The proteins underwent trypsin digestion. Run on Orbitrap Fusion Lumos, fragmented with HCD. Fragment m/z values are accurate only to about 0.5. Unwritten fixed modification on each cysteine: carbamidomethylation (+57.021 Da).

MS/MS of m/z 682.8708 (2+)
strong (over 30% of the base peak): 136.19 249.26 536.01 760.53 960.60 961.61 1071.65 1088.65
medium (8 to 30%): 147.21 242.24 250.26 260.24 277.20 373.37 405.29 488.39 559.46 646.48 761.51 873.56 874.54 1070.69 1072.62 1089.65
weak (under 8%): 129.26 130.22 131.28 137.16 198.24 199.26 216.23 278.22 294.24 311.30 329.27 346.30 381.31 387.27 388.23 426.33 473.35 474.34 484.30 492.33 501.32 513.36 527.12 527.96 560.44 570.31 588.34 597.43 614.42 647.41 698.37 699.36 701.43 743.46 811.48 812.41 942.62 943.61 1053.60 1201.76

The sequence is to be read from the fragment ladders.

The precursor sits at m/z 682.8708 with charge 2+, so the neutral mass is 1363.727 Da.

y series, C-terminal end first, starting from the mass of water plus a proton (19.018):
y1 147.21: +128.19 = K/Q
y2 260.24: +113.03 = L/I
y3 373.37: +113.13 = L/I
y4 488.39: +115.02 = D
y5 559.46: +71.07 = A
y6 646.48: +87.02 = S
y7 760.53: +114.05 = N
y8 873.56: +113.03 = L/I
y9 960.60: +87.04 = S
y10 1088.65: +128.05 = K/Q
Whole peptide (MH+) minus the last y ion: 276.08 = possibly E + F, or E + M(+15.99), or L/I + Y

Beginning at a proton (1.007), read the b ions from the N-terminus:
b2 277.20: +276.19 = possibly E + F, or E + M(+15.99), or L/I + Y
b3 405.29: +128.09 = K/Q
b4 492.33: +87.04 = S

So far the sequence reads (276.19 Da)(K/Q)SLNSADLL(K/Q), with masses in place of the unread parts. L is written for L/I.

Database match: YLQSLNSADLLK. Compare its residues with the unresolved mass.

YL accounts for the 276.19 gap (calc. 276.147).
Total: 1363.735 Da calculated, 1363.727 Da from the precursor.

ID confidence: confident, 99%
Annotation:
129.26 → y1-H2O
147.21 → y1
242.24 → y2-H2O
249.26 → a2
260.24 → y2
277.20 → b2
373.37 → y3
387.27 → b3-H2O
388.23 → b3-NH3
405.29 → b3
474.34 → b4-H2O
488.39 → y4
492.33 → b4
536.01 → y10-H2O 2+
559.46 → y5
560.44 → y5 iso1
588.34 → b5-NH3
646.48 → y6
647.41 → y6 iso1
701.43 → b6-H2O
743.46 → y7-NH3
760.53 → y7
761.51 → y7 iso1
873.56 → y8
874.54 → y8 iso1
942.62 → y9-H2O
960.60 → y9
961.61 → y9 iso1
1070.69 → y10-H2O
1071.65 → y10-NH3
1072.62 → y10-NH3 iso1
1088.65 → y10
1089.65 → y10 iso1